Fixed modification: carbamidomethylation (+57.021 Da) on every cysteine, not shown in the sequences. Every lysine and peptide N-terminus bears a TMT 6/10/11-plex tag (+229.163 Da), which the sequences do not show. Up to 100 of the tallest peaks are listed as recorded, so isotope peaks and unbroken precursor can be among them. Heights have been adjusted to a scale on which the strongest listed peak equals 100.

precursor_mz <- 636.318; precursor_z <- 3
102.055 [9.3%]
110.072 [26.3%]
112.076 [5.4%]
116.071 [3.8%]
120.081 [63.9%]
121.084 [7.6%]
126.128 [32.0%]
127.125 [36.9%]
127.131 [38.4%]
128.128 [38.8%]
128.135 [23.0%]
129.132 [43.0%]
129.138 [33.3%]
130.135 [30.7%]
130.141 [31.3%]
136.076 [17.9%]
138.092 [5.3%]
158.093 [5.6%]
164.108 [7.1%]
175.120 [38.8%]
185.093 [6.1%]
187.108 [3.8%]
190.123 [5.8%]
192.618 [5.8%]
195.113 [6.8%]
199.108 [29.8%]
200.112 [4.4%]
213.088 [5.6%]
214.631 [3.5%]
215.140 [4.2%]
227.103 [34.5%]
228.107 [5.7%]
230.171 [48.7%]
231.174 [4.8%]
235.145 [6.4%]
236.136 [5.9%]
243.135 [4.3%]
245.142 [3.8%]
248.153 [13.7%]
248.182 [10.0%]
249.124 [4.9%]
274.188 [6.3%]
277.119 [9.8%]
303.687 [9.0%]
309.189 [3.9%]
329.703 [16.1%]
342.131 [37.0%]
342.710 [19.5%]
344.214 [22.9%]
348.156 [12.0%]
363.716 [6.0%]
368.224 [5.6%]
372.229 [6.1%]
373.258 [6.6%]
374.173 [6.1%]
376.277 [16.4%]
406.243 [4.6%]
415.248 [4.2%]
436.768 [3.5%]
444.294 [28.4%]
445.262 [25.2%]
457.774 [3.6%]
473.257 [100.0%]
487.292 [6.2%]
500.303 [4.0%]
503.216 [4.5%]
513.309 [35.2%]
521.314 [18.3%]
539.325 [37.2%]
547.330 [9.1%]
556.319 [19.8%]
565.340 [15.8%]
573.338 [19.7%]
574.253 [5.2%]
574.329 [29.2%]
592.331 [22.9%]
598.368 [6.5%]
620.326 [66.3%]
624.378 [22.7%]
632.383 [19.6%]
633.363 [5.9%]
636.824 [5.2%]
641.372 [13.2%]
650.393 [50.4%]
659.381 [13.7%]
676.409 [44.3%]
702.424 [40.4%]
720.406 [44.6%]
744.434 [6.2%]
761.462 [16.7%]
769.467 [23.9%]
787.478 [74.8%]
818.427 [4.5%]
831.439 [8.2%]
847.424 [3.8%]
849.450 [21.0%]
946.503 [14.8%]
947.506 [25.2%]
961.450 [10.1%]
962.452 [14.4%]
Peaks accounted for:
- 175.120: y1 +R
- 274.188: y2 +V
- 373.258: y3 +V
- 444.294: y4 +A
- 573.338: y5 +E
- 720.406: y6 +F
- 849.450: y7 +E
- 946.503: y8 +P
- 344.214: b1 +N
- 473.257: b2 +E
- 620.326: b3 +F
- 961.450: b6 +PED
- 158.093: y1-NH3
- 831.439: y7-H2O
- 445.262: a2
- 592.331: a3
- 342.131: PED internal
- 348.156: FEA internal
- 374.173: EFP internal
- 503.216: EFPE internal
- 574.253: PEFEA internal
- 102.055: imm E
- 120.081: imm F
- 230.171: tag ion
- 126.128: reporter
- 127.125: reporter
- 127.131: reporter
- 128.128: reporter
- 128.135: reporter
- 129.132: reporter
- 129.138: reporter
- 130.135: reporter
- 130.141: reporter
- 121.084: imm F iso1
- 231.174: tag ion iso1
Suggested sequence: NEFPEDPEFEAVVR
Confidence in the match: 99%
Mods: only the fixed ones
Elemental formula: C83[13C]4H128N19[15N]O28
Theoretical neutral mass: 1905.9311 Da
Intensity explained: 51%
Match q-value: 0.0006
Protein: Phosphatidylinositol 4-kinase type 2-alpha (PI4K2A, Q9BTU6)
Location: 102-115
Organism: Homo sapiens
Neutral mass: 1905.932 Da

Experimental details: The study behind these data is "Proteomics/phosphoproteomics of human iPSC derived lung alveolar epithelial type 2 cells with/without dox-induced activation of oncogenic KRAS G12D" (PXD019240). The sample analysed here came from Homo sapiens. Conditions of this sample: strain: iPSC line with NKX2-1 GFP and SFTPC tdTomato reporters; material: iPSC-derived alveolar epithelial type 2 cells; genotype: doxycycline-inducible KRAS G12D in AAVS1; extract: whole proteome; tmt mix: doxycycline vs vehicle. The sample was digested using trypsin. Spectra were acquired on Q Exactive HF-X. Multiply charged fragments may be listed at their singly charged m/z, since the data were charge-deconvoluted.